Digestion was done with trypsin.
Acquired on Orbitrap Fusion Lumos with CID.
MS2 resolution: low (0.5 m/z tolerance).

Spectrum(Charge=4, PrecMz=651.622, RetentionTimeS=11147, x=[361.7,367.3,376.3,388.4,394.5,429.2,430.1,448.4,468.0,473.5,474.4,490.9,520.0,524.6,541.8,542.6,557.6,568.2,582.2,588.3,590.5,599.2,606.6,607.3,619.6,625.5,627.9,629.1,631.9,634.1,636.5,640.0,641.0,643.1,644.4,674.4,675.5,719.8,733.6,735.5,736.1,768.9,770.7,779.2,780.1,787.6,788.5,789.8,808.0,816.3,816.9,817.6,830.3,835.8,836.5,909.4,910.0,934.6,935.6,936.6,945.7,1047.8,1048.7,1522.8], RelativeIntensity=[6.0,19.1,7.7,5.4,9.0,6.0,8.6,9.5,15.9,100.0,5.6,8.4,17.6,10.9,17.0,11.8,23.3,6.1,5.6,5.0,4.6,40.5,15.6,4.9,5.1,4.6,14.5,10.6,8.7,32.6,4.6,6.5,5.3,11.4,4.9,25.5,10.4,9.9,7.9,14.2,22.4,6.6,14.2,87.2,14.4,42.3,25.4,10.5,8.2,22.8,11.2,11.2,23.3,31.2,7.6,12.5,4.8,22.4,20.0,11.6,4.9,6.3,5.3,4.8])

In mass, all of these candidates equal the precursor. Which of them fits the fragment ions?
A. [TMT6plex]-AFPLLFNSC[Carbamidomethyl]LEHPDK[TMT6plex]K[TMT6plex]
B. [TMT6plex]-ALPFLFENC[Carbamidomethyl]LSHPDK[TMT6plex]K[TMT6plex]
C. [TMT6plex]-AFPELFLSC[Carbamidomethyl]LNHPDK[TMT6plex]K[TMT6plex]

C

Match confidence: confident
Assignments:
473.5	y4^2
779.2	y9^2
787.6	b5
599.2	y6^2
835.8	y10^2
674.4	b4
788.5	b5 13C
557.6	y10^3
830.3	b12^2
934.6	b6
367.3	y2^2
520.0	y9^3
541.8	y5^2
468.0	b6^2
606.6	y11^3
735.5	y8^2
909.4	y11^2
675.5	b4 13C
719.8	y14^3
448.4	b2
394.5	b5^2
490.9	y8^3
733.6	y2
376.3	y1
1047.8	b7
568.2	b8^2
945.7	y4
644.4	y12^3